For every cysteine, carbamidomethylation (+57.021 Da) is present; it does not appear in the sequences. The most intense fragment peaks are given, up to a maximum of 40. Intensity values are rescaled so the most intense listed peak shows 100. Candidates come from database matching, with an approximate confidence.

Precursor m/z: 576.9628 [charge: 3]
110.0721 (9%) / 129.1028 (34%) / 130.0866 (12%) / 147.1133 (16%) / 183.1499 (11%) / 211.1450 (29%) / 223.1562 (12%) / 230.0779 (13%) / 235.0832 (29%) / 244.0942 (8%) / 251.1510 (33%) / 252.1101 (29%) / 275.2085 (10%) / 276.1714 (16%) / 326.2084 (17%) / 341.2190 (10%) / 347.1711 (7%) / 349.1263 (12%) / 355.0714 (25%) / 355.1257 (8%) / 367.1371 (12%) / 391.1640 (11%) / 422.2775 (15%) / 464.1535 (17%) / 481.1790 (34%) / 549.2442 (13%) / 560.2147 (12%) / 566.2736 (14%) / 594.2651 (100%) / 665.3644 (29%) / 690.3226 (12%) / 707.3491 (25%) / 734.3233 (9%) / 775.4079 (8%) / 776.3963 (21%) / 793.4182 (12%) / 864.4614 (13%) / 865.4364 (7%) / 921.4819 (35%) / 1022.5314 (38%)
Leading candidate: NHDNLLTGAQNEFKK [99%]
Modifications: none | Formula: C74H117N23O25 | From protein: Synaptonemal complex protein 3 (SYCP3, Q8IZU3) | Residues: 192-206 | Species: Homo sapiens | Residues whose order the peaks leave open: N1-H2, N11-E12
Peak assignments:
m/z 110.0721: immonium H
m/z 129.1028: y1-H2O
m/z 130.0866: y1-NH3
m/z 147.1133: y1
m/z 230.0779: int DN
m/z 235.0832: b2-NH3
m/z 244.0942: int NE
m/z 252.1101: b2
m/z 275.2085: y2
m/z 276.1714: int FK
m/z 341.2190: int NLL
m/z 349.1263: b3-H2O
m/z 367.1371: b3
m/z 391.1640: int NEF
m/z 422.2775: y3
m/z 464.1535: b4-NH3
m/z 481.1790: b4
m/z 566.2736: a5
m/z 594.2651: b5
m/z 665.3644: y5
m/z 690.3226: b6-NH3
m/z 707.3491: b6
m/z 775.4079: y6-H2O
m/z 776.3963: y6-NH3
m/z 793.4182: y6
m/z 864.4614: y7
m/z 921.4819: y8
m/z 1022.5314: y9

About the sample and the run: Species sampled: Homo sapiens. The proteins were cleaved with trypsin. Tandem mass spectra were obtained by HCD.